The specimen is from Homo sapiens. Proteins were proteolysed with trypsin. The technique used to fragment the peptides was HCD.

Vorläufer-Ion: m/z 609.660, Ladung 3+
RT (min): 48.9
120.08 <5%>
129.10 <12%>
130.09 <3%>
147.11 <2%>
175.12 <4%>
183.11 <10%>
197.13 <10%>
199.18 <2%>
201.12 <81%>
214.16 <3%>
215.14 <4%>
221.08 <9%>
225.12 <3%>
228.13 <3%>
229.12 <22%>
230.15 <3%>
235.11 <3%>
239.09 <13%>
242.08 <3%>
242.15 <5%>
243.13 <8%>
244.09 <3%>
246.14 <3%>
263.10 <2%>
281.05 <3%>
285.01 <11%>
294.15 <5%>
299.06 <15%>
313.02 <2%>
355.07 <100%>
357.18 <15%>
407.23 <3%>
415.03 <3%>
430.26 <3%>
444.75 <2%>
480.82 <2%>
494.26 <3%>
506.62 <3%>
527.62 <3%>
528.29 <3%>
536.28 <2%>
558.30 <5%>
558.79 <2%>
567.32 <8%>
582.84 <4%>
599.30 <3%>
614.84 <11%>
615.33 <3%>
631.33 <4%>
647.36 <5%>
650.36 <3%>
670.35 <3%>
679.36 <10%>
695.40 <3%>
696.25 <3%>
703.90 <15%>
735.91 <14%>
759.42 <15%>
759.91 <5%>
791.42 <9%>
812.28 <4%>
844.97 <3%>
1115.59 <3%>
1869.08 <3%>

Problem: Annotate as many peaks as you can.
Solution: a2+ = 201.12, b2+ = 229.12, y12-CH4SO++ = 703.90, b3+ = 357.18, y6+ = 759.42, y12++ = 735.91, y1-H2O+ = 129.10, y10++ = 614.84, y11++ = 679.36, y13-NH3++ = 791.42, y5-CH4SO+ = 567.32, y2+ = 294.15, y9++ = 558.30, y11-CH4SO++ = 647.36, y10-CH4SO++ = 582.84, y5+ = 631.33, y2-CH4SO+ = 230.15, y11-H2O++ = 670.35, y9+ = 1115.59, y4+ = 494.26, y4-CH4SO+ = 430.26, y3+ = 407.23, b5+ = 599.30, y1-NH3+ = 130.09, y1+ = 147.11

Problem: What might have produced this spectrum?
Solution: DLQLEIDQLKHSLM(+15.99)K (confident, 99%)

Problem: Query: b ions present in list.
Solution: b2, b3 and b5.

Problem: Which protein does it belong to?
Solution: Caspase recruitment domain-containing protein 9 (CARD9, Q9H257), residues 205 to 219.

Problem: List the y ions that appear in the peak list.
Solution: y1, y2, y3, y4, y5, y6, y9, y10, y11 and y12.